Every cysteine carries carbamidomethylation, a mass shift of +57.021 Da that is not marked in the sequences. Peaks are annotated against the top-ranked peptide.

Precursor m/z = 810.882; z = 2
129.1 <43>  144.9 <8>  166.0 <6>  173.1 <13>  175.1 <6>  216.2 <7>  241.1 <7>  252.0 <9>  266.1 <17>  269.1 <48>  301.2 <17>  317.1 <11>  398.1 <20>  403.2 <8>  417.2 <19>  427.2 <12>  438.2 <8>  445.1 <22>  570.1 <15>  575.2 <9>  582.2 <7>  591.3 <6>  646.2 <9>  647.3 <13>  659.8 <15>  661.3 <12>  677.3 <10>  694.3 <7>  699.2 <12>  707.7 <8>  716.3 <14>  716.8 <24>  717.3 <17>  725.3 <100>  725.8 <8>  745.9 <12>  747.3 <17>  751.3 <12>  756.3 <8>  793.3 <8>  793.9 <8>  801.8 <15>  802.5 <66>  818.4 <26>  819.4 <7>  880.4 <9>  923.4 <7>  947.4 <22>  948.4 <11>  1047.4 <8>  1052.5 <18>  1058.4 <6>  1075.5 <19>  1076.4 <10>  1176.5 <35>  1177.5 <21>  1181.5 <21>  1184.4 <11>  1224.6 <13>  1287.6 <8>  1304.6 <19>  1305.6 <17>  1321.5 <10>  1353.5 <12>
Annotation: y1 175.1, y3 417.2, y5 646.2, y6 747.3, y7 818.4, y8 947.4, y9 1075.5, y10 1176.5, y11 1304.6, y12++ 716.8, b3 317.1, b4 445.1, y9-NH3 1058.4, y11-NH3 1287.6, b4-H2O 427.2, p-H2O++ 801.8, y7 13C 819.4, y8 13C 948.4, y9 13C 1076.4, y10 13C 1177.5, y11 13C 1305.6
Match: TSKQTQEATNDQNR
P(correct): 99%
Formula: C62H105N23O28
Calculated monoisotopic mass: 1619.7499 Da
Explained intensity: 33%
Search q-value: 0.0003
From protein: Cornulin (CRNN, Q9UBG3)
Location: 253-266
Taxon: Homo sapiens
Residues whose order the peaks leave open: T1-S2, N10-D11, Q12-N13

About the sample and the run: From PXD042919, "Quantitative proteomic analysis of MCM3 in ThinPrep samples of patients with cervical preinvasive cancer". Origin (species): Homo sapiens. Conditions of this sample: material: cervical cytology cells (ThinPrep liquid-based sample); method: Orbitrap Fusion Lumos, DDA. The protease here was trypsin. Fragments were measured at unit resolution, so match them within 0.5 m/z.